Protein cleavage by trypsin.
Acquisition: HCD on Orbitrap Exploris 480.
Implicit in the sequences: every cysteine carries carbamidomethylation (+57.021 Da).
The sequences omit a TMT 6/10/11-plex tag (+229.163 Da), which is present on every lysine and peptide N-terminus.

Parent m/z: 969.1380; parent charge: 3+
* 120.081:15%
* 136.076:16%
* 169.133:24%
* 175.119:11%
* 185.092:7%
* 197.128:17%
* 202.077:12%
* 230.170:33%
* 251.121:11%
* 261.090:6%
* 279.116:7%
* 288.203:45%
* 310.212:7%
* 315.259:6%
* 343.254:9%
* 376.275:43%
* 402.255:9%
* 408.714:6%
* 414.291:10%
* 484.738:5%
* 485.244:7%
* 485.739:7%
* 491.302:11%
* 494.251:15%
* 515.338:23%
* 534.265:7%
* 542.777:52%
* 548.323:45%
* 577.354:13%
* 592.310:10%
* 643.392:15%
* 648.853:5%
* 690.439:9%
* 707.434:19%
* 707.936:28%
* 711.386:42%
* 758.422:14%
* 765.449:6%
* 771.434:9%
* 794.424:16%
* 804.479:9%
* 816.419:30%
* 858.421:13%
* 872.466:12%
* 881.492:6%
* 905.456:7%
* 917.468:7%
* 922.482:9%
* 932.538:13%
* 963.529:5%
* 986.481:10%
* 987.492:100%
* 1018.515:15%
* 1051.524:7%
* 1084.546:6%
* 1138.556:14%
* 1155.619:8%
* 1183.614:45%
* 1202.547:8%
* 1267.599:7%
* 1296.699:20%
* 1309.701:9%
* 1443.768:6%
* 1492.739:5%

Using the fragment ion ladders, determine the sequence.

For precursor m/z 969.1380 and charge 3+: neutral mass 2904.392 Da.

y ladder, starting at 19.018 for water plus a proton, read from the C-terminus:
y1 376.275: +357.257 = K(+229.16)
y2 491.302: +115.027 = D
y3 548.323: +57.021 = G
y4 711.386: +163.063 = Y
y5 858.421: +147.035 = M(+15.99)
y6 986.481: +128.060 = Q
y8 1202.547: +216.066 = a gap that could be D + T, or E + S
Gap between the last y ion and the whole peptide (MH+): 1702.85 = a stretch that the mass alone does not identify

b ladder, read from the N-terminal end, beginning with a proton (1.007):
b2 402.255: +401.248 = a gap that could be A + T, after taking off the terminal +229.16
b3 515.338: +113.083 = L/I
b4 643.392: +128.054 = Q
b5 758.422: +115.030 = D
b6 872.466: +114.044 = N
b7 987.492: +115.026 = D
b8 1084.546: +97.054 = P
b9 1183.614: +99.068 = V
b10 1296.699: +113.085 = L/I
b11 1443.768: +147.069 = F

From b 1443.768, y 1202.547 and the neutral mass: 260.09 = a gap that could be E + M

That gives [401.248 Da]LQDNDPVLF[260.09 Da][216.066 Da]QM[Oxidation]YGDK; these steps do not settle the rest. I and L are not distinguished.

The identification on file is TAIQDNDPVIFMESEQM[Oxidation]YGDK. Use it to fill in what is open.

- [TMT6plex]-TA: calculated 401.248, observed 401.248
- ME: calculated 260.083, observed 260.09
- SE: calculated 216.075, observed 216.066
Calculated mass 2904.393 Da; observed 2904.392 Da.

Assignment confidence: 0.99
Peak labels: y1 = 376.275 | y2 = 491.302 | y3 = 548.323 | y4 = 711.386 | y5 = 858.421 | y6 = 986.481 | y8 = 1202.547 | b2 = 402.255 | b3 = 515.338 | b4 = 643.392 | b5 = 758.422 | b6 = 872.466 | b7 = 987.492 | b8 = 1084.546 | b9 = 1183.614 | b10 = 1296.699 | b11 = 1443.768 | y5-64 = 794.424 | y6-64 = 922.482 | y6-18^2 = 484.738 | y7-64 = 1051.524 | y8-64 = 1138.556 | y9-64 = 1267.599 | a9 = 1155.619 | internal-PV-28 = 169.133 | internal-PV = 197.128 | internal-FM-28 = 251.121 | internal-ME = 261.090 | internal-FM = 279.116 | internal-PVI = 310.212 | F immonium = 120.081 | Y immonium = 136.076 | tag ion = 230.170